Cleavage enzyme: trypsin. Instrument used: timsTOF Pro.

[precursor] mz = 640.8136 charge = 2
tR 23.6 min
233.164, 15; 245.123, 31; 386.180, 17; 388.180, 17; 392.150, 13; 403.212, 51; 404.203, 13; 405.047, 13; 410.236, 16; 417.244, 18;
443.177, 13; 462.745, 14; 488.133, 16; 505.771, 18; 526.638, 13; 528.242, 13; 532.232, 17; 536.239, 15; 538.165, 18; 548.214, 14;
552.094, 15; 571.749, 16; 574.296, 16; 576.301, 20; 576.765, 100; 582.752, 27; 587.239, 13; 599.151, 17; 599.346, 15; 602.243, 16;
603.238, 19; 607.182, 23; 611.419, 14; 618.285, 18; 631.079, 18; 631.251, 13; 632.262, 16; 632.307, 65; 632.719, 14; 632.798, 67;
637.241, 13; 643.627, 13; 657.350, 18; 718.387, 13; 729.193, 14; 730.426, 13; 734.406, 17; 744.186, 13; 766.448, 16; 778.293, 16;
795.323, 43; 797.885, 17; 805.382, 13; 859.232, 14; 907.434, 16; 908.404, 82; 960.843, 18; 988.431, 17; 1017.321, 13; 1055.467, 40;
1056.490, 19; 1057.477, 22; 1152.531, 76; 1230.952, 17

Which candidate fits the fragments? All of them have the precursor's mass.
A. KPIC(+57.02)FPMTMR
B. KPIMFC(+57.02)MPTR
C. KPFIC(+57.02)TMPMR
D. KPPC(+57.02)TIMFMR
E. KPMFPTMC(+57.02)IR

Option C, KPFIC(+57.02)TMPMR.

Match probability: 99%
Annotated peaks:
mz,ion
386.18,y3-NH3
403.21,y3
528.24,y8++
576.77,y9++
632.31,precursor-NH3++
778.29,y6-NH3
795.32,y6
908.40,y7
1055.47,y8
1152.53,y9